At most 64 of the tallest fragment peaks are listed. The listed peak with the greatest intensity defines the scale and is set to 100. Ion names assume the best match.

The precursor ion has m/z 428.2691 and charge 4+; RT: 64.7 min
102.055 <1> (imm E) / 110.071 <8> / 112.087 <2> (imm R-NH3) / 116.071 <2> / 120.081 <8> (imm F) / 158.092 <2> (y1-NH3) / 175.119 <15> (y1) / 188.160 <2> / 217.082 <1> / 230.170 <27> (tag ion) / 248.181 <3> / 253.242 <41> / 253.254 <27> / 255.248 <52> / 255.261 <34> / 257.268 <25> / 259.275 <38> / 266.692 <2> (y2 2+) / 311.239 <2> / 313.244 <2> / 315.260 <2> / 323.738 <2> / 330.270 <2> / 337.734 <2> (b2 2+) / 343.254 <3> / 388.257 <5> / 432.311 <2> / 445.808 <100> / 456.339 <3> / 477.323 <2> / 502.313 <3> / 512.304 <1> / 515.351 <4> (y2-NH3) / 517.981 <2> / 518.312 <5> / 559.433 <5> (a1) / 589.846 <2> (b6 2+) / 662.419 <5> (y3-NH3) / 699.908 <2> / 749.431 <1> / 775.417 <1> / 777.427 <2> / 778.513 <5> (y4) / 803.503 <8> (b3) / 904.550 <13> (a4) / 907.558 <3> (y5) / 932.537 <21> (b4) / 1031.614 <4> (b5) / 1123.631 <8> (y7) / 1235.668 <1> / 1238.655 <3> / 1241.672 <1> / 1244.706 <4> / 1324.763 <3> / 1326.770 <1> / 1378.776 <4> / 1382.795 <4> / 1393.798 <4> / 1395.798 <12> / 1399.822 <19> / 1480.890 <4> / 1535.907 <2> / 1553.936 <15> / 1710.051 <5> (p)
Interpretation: [+229.1629]-K[+229.1629]SEEVFK[+229.1629]R [99%]
Elemental formula: C69[13C]12H135N16[15N]3O20; Backbone bonds with an ion: 7 of 7; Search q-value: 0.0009; Observed mass: 1709.047 Da

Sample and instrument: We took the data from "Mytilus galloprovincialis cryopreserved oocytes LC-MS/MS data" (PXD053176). The biological material was derived from Mytilus galloprovincialis. The digestion used trypsin. The measurements were made on LTQ Orbitrap Elite.